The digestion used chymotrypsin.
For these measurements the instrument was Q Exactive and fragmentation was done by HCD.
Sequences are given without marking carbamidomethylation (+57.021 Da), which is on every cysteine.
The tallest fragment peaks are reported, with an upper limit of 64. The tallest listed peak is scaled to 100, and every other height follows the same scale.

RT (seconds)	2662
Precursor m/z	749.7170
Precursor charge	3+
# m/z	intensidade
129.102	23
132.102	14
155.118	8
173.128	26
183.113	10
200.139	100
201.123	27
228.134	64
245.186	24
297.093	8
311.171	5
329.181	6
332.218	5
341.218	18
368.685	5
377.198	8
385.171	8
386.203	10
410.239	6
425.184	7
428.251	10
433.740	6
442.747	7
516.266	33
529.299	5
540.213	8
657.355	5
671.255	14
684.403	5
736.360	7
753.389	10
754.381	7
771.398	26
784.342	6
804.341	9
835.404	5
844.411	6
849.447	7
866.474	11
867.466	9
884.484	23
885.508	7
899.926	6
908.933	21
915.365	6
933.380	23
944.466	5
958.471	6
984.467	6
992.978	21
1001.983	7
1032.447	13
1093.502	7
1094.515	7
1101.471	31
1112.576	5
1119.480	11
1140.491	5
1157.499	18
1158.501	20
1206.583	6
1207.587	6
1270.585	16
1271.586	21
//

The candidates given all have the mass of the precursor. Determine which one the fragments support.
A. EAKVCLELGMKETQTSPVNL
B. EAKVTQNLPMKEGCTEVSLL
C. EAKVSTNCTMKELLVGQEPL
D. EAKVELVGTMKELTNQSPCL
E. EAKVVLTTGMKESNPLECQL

B, i.e. EAKVTQNLPMKEGCTEVSLL. The number of matched b and y ions is 4 for A, 16 for B, 3 for C, 3 for D and 3 for E.

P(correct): 99%
Matched peaks:
y1	132.102
y2	245.186
b3-H2O	311.171
b3	329.181
y3	332.218
b7-H2O²⁺	377.198
b7²⁺	386.203
b4-H2O	410.239
b4	428.251
b8-H2O²⁺	433.740
b8²⁺	442.747
b5	529.299
b6	657.355
b7-H2O	753.389
b7-NH3	754.381
b7	771.398
b15-H2O²⁺	835.404
b15²⁺	844.411
b8-H2O	866.474
b8	884.484
b16-H2O²⁺	899.926
b16²⁺	908.933
b17²⁺	958.471
b18-H2O²⁺	992.978
b18²⁺	1001.983
b10	1112.576